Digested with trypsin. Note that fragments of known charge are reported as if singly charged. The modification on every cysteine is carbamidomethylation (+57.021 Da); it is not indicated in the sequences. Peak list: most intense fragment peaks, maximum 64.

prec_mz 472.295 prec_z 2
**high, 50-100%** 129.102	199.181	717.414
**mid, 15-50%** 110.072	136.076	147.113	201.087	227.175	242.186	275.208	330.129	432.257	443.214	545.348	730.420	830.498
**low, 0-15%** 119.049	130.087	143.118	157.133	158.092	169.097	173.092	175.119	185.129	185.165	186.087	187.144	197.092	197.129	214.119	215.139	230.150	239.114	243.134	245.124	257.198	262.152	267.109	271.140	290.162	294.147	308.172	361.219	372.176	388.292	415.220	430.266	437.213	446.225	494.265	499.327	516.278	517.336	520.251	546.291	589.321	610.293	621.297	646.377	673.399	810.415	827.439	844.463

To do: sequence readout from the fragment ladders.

The precursor m/z of 472.295 at charge 2+ translates to a neutral mass of 942.575 Da.

y ions in order from the C-terminus, measured from water plus a proton (19.018):
y1 147.113: +128.095 = K
y2 275.208: +128.095 = K
y3 388.292: +113.084 = L/I
y4 517.336: +129.044 = E
y5 646.377: +129.041 = E
y6 717.414: +71.037 = A
y7 830.498: +113.084 = L/I
Subtracting the last y ion from MH+: 113.08 = L/I

For the matched peptide, IIAEELKK, the calculated mass is 942.575 Da. Telling L from I takes more than these masses.

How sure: very high, 99%
Ion assignments: y1-H2O (129.102), y1-NH3 (130.087), y1 (147.113), a2 (199.181), b2 (227.175), y2-H2O (257.198), y2 (275.208), internal AEE (330.129), internal EEL (372.176), y3 (388.292), internal IAEE (443.214), y4-H2O (499.327), y4 (517.336), y5 (646.377), y6 (717.414), y7 (830.498)